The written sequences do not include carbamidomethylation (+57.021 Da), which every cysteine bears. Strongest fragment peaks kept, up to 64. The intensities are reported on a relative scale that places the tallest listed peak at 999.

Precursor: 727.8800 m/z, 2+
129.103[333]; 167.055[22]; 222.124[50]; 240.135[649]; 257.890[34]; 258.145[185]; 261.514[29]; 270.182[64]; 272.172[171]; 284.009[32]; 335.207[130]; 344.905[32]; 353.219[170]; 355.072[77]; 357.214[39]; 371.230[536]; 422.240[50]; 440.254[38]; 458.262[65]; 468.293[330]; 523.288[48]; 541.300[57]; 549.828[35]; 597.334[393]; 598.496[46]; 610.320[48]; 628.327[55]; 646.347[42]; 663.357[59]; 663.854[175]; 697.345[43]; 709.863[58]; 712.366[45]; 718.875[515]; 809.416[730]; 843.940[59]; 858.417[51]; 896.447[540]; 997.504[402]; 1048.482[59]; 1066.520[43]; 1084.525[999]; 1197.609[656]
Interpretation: EKLSTSPDEPVPR
Match confidence: firm
PTMs: none; Calculated mass: 1453.7413 Da; Mass error: +2.9 ppm; Bonds covered: 11 of 12; Observed mass: 1453.745 Da
Fragment ions: y2 at 272.17 | y4 at 468.29 | y5 at 597.33 | y6 at 712.37 | y7 at 809.42 | y8 at 896.45 | y9 at 997.50 | y11 at 1197.61 | y12++ at 663.36 | b2 at 258.15 | b3 at 371.23 | b4 at 458.26 | b6 at 646.35 | b8 at 858.42 | b10 at 1084.53 | b2-H2O at 240.14 | b3-H2O at 353.22 | b4-H2O at 440.25 | b5-H2O at 541.30 | b6-H2O at 628.33 | parent-H2O++ at 718.88

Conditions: The sample under study is from Homo sapiens. The peptides result from digestion with trypsin. MS/MS fragmentation: HCD.